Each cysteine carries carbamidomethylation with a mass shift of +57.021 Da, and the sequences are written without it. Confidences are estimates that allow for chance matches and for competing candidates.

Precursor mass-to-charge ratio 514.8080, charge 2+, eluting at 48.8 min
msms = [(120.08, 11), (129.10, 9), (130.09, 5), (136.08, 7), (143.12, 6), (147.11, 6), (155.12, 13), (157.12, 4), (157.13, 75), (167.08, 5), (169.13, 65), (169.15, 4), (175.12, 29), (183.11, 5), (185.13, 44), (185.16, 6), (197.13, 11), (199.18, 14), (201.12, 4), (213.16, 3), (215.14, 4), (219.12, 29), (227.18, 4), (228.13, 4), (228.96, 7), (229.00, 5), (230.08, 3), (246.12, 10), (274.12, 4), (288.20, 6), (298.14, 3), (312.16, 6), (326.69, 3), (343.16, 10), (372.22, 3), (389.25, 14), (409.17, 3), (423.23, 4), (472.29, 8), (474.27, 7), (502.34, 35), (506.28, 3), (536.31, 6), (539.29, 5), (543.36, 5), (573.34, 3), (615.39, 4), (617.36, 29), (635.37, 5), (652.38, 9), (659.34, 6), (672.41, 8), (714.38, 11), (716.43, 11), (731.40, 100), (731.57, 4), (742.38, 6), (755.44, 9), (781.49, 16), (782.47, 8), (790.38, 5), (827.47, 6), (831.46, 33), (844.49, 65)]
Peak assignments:
731.40  y6
157.13  a2
844.49  y7
185.13  b2
502.34  y4
175.12  y1
617.36  y5
199.18  internal-LI-CO
389.25  y3
714.38  y6-NH3
197.13  internal-IT-H2O
343.16  internal-IND
827.47  y7-NH3
288.20  y2
228.13  internal-IN
215.14  internal-IT
227.18  internal-LI
230.08  internal-ND
372.22  y3-NH3
Top candidate: ALINDITIR
Conf.: 0.99
Mods: none
Formula: C45H81N13O14
Error: -1.1 ppm
Matched intensity: 54%
Bonds covered: 7 of 8
Measured neutral mass: 1027.601 Da
Order not shown by the fragments: A1-L2

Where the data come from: Conditions of this sample: organism: Metallosphaera javensis; material: whole cells; treatment: none (host monoculture). The proteins had been digested by trypsin. The peptide ions were fragmented by HCD; the mass spectrometer was Orbitrap Exploris 480.